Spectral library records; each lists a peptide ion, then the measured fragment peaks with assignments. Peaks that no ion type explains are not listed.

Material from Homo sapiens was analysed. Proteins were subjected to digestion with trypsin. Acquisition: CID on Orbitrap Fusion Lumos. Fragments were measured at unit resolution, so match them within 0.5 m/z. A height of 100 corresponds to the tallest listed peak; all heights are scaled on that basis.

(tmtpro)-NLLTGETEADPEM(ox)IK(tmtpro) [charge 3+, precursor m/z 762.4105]
451.37=53 <y1>
469.42=100 <y5++>
508.20=11 <b7-H2O++>
517.37=8 <b7++>
526.86=22 <y6++>
564.47=12 <y2>
572.82=20 <b8-H2O++>
617.28=20 <b9++ or a3>
645.34=13 <b3>
674.88=9 <b10++>
718.46=61 <a4>
746.36=13 <b4>
747.53=7 <b4 M+1>
861.38=20 <b13++>
917.95=21 <b14++>
932.52=16 <b6>
937.52=29 <y5>
938.39=9 <y5 M+1>
1052.40=9 <y6>
1123.66=8 <y7>
1348.70=42 <b10>
1349.60=24 <b10 M+1>
Match probability: 99%

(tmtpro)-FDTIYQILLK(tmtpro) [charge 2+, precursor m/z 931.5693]
451.35=100 <y1>
564.35=56 <y2>
567.37=44 <b2>
668.40=26 <b3>
677.50=81 <y3>
781.40=62 <b4>
790.46=35 <y4>
918.62=18 <y5>
922.78=53 <prec-H2O++>
1072.63=55 <b6>
1081.71=57 <y6>
1185.68=70 <b7>
1186.65=18 <b7 M+1>
1295.84=46 <y8>
1298.78=65 <b8>
1411.79=54 <b9>
Match probability: 99%